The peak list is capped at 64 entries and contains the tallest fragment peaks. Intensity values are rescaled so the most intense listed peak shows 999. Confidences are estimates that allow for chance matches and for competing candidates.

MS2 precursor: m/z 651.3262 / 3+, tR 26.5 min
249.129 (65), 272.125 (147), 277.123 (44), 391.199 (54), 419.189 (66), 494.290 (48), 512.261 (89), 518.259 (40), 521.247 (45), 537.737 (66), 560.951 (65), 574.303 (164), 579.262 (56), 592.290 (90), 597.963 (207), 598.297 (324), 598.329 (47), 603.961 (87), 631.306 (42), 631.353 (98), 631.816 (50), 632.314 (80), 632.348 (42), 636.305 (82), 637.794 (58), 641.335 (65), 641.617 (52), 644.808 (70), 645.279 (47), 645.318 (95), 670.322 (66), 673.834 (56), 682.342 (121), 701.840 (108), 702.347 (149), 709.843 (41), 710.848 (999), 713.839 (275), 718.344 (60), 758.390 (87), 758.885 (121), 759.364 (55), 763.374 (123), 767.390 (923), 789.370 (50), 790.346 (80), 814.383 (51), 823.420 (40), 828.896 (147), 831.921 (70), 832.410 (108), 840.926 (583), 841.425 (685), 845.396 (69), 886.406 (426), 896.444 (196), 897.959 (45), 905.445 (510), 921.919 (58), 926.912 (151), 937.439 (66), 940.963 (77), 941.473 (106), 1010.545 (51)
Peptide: AAEFLGTDHHEIHFTVK, 99%
PTMs: none
Monoisotopic mass: 1950.9588 Da
Mass error: -1.0 ppm
Cleavages seen: 11 of 16
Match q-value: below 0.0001
Neutral mass: 1950.957 Da
Stretches of unproven order: H10-I12, F14-K17
Marked peaks:
249.129 65 unassigned
272.125 147 b3
277.123 44 unassigned
391.199 54 unassigned
419.189 66 b4
494.290 48 y4
512.261 89 unassigned
518.259 40 unassigned
521.247 45 unassigned
537.737 66 unassigned
560.951 65 y14^3
574.303 164 y9^2
579.262 56 unassigned
592.290 90 unassigned
597.963 207 unassigned
598.297 324 unassigned
598.329 47 unassigned
603.961 87 unassigned
631.306 42 unassigned
631.353 98 y5
631.816 50 y10^2
632.314 80 unassigned
632.348 42 unassigned
636.305 82 unassigned
637.794 58 unassigned
641.335 65 unassigned
641.617 52 unassigned
644.808 70 unassigned
645.279 47 unassigned
645.318 95 prec-H2O^3
670.322 66 unassigned
673.834 56 y11-NH3^2
682.342 121 y11^2
701.840 108 y12-H2O^2
702.347 149 y12-H2O^2+i
709.843 41 unassigned
710.848 999 y12^2
713.839 275 unassigned
718.344 60 unassigned
758.390 87 y13-H2O^2
758.885 121 y13-NH3^2
759.364 55 unassigned
763.374 123 unassigned
767.390 923 y13^2
789.370 50 unassigned
790.346 80 unassigned
814.383 51 unassigned
823.420 40 unassigned
828.896 147 unassigned
831.921 70 y14-H2O^2
832.410 108 y14-NH3^2
840.926 583 y14^2
841.425 685 y14^2+i
845.396 69 unassigned
886.406 426 unassigned
896.444 196 y15-H2O^2
897.959 45 unassigned
905.445 510 y15^2
921.919 58 unassigned
926.912 151 unassigned
937.439 66 unassigned
940.963 77 y16^2
941.473 106 unassigned
1010.545 51 y8

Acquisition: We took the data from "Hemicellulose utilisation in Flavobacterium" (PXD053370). Sample source (organism): Flavobacterium sp. F52. The sample: strain: DSM2064 (UW101); material: whole cells; medium: minimal A medium with xyloglucan. Protein cleavage by trypsin. Which instrument? Orbitrap Fusion.